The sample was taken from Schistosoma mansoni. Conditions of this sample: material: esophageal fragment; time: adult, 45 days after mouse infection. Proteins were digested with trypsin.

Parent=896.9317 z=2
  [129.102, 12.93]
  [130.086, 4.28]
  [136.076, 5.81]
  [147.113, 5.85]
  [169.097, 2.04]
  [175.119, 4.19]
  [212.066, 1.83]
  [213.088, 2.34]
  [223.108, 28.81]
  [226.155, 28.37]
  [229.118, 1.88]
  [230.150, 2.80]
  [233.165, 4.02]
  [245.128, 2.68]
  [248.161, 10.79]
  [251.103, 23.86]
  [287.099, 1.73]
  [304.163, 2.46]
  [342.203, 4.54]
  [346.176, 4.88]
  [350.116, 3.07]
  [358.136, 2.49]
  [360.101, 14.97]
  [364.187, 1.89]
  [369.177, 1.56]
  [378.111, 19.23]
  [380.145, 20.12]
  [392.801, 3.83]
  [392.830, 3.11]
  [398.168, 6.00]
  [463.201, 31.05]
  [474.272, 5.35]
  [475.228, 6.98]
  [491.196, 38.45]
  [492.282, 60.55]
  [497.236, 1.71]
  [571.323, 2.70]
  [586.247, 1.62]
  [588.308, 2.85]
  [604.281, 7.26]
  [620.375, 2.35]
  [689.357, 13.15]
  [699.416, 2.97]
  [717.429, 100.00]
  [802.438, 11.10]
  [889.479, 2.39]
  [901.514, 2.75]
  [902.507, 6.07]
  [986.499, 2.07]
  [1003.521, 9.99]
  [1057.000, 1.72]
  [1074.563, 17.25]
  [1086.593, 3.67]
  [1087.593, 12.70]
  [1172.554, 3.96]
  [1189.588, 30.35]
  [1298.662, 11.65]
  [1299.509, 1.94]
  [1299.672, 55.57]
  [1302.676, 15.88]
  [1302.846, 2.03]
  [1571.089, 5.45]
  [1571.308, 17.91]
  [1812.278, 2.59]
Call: C[Pyro-carbamidomethyl]SFILDANGDPKPFTK, probability 70%
Assignments:
129.102	y1-H2O
130.086	y1-NH3
147.113	y1
213.088	internal-DP
226.155	internal-PK
229.118	internal-LD
230.150	y2-H2O
245.128	internal-PF
248.161	y2
287.099	internal-NGD
342.203	internal-ILD
346.176	internal-PFT
350.116	a3
358.136	internal-DANG
360.101	b3-H2O
378.111	b3
463.201	a4
474.272	y4-H2O
491.196	b4
492.282	y4
571.323	internal-PKPFT
604.281	b5
620.375	y5
699.416	y6-H2O
717.429	y6
889.479	y8
986.499	y9-NH3
1003.521	y9
1074.563	y10
1172.554	y11-NH3
1189.588	y11
1302.676	y12